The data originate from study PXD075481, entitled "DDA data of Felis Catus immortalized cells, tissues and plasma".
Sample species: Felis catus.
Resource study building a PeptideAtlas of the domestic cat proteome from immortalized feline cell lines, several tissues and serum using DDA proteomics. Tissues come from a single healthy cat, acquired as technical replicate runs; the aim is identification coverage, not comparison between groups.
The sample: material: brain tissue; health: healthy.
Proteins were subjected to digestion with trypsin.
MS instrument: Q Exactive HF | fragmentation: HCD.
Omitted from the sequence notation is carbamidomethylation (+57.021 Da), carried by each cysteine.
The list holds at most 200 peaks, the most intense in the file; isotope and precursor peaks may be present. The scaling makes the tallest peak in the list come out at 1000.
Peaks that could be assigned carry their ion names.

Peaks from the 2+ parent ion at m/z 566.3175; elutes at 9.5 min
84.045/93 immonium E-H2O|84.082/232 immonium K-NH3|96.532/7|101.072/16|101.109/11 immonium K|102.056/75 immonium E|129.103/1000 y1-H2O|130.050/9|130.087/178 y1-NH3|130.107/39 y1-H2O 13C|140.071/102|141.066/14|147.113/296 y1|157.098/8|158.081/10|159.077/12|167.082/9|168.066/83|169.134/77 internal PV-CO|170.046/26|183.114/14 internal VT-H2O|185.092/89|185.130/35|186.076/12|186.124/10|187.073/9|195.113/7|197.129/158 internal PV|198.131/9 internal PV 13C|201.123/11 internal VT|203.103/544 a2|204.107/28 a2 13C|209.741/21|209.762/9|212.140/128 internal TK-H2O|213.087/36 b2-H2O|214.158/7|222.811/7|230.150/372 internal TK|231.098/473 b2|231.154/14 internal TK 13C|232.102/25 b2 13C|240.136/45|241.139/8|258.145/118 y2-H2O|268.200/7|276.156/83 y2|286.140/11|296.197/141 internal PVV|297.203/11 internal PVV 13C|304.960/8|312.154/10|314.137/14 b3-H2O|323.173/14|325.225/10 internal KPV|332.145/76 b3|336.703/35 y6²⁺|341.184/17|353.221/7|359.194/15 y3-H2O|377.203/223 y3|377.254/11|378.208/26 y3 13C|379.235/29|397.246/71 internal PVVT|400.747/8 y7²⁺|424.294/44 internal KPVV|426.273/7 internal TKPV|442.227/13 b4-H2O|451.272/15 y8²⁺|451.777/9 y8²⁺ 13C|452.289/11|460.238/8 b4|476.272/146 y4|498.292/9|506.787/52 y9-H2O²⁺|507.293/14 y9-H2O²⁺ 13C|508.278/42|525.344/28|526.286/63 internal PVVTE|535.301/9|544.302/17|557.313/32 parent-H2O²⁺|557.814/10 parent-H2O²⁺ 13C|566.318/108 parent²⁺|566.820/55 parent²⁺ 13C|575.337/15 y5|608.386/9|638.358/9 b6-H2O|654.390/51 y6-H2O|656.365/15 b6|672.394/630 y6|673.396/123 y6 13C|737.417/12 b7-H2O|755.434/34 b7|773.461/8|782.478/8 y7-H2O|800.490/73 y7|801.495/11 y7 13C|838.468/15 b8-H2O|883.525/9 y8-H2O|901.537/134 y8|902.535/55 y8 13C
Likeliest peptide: TETKPVVTEK (confidence 99%)
Modifications: none; Elemental formula: C49H86N12O18; Monoisotopic mass: 1130.6183 Da; Precursor error: +1.9 ppm; Matched intensity: 89%; Taxon: Felis catus; Stretches of unproven order: T1-E2